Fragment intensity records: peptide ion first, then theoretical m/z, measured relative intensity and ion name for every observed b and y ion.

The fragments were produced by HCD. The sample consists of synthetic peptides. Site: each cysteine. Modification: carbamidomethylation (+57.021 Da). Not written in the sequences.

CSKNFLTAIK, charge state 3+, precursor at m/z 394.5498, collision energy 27
147.113	370	y1
216.644	48	y4²⁺
248.070	38	b2
260.197	303	y2
319.142	52	b5²⁺
331.234	200	y3
375.684	14	b6²⁺
376.165	58	b3
426.208	27	b7²⁺
432.282	999	y4
467.790	18	y8²⁺
490.208	131	b4
545.366	142	y5
637.276	423	b5
692.434	24	y6
750.360	24	b6
806.477	34	y7

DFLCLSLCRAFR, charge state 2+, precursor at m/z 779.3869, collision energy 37
175.119	687	y1
263.103	740	b2
322.187	72	y2
376.187	312	b3
393.224	224	y3
455.240	56	y7²⁺
511.782	94	y8²⁺
536.217	99	b4
583.278	52	b9²⁺
591.797	100	y9²⁺
648.339	179	y10²⁺
649.301	48	b5
692.331	196	b11²⁺
709.356	33	y5
721.873	999	y11²⁺
822.440	32	y6
909.472	73	y7
1022.556	49	y8
1165.549	416	b9
1182.587	51	y9
1236.586	48	b10
1383.655	31	b11

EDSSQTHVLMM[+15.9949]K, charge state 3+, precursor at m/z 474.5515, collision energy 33
147.113	999	y1
245.077	71	b2
387.704	269	y6²⁺
425.189	98	y3
438.228	326	y7²⁺
502.257	112	y8²⁺
538.273	349	y4
545.773	326	y9²⁺
589.289	430	y10²⁺
637.341	272	y5
774.400	188	y6
875.448	74	y7

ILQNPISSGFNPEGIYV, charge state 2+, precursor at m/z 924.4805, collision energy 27
227.175	45	b2
281.150	999	y2
355.234	131	b3
451.255	27	y4
469.277	169	b4
566.330	67	b5
677.350	375	y6
679.414	202	b6
766.446	81	b7
791.393	48	y7
853.478	70	b8
910.499	45	b9
1057.568	125	b10
1082.515	33	y10
1169.547	33	y11
1171.611	557	b11
1379.684	57	y13
1397.706	31	b13
1454.727	278	b14
1567.812	135	b15

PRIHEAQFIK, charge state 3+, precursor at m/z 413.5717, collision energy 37
147.113	817	y1
252.656	330	b4²⁺
254.161	469	b2
260.197	153	y2
303.684	80	y5²⁺
317.177	910	b5²⁺
352.696	999	b6²⁺
367.245	96	b3
407.265	102	y3
416.725	728	b7²⁺
504.304	669	b4
606.361	75	y5
633.347	344	b5
704.384	715	b6
735.404	45	y6
832.442	372	b7
979.511	34	b8

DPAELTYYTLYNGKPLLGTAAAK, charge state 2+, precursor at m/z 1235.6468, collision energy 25
289.187	44	y3
413.167	55	b4
518.293	182	y6
526.251	170	b5
627.298	176	b6
790.362	169	b7
841.514	590	y9
953.425	283	b8
973.025	55	y18²⁺
1026.631	201	y11
1029.567	59	y19²⁺
1054.473	161	b9
1129.607	63	y21²⁺
1140.674	294	y12
1162.594	147	b22²⁺
1167.557	83	b10
1178.133	999	y22²⁺
1303.737	397	y13
1330.620	78	b11
1416.821	90	y14
1517.869	177	y15
1680.932	66	y16

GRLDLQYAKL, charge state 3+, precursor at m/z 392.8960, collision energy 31
132.102	35	y1
214.130	81	b2
221.624	10	b4²⁺
247.652	12	y4²⁺
260.197	227	y2
278.166	10	b5²⁺
327.214	53	b3
331.234	104	y3
442.241	999	b4
494.297	101	y4
555.325	166	b5
622.356	9	y5
683.383	49	b6